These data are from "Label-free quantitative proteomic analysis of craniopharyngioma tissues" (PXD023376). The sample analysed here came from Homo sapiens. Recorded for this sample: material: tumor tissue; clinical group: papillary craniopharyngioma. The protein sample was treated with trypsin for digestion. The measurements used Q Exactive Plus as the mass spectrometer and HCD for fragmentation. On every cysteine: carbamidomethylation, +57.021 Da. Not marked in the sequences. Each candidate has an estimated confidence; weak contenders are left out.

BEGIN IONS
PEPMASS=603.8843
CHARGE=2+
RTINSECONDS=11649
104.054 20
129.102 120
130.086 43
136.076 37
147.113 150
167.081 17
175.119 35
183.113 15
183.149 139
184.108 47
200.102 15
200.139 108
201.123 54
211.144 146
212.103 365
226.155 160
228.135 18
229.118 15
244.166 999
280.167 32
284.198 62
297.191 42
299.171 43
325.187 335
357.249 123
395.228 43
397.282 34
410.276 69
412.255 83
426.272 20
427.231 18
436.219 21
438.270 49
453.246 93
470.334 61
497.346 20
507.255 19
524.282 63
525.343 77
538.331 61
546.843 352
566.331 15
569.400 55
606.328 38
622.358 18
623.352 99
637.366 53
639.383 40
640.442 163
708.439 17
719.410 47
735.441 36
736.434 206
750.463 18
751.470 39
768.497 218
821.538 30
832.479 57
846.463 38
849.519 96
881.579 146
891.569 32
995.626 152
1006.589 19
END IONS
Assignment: KGSLLHLTLPK (very likely, 95%)
Formula: C56H99N15O14
Precursor mass error: +3.7 ppm
Bonds covered: 4 of 10
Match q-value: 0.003
Order not shown by the fragments: K1-L5, H6-T8
Peak labels: 129.102 (y(1)-H2O) | 130.086 (y(1)-NH3) | 147.113 (y(1)) | 226.155 (y(2)-H2O) | 244.166 (y(2)) | 357.249 (y(3)) | 708.439 (y(6))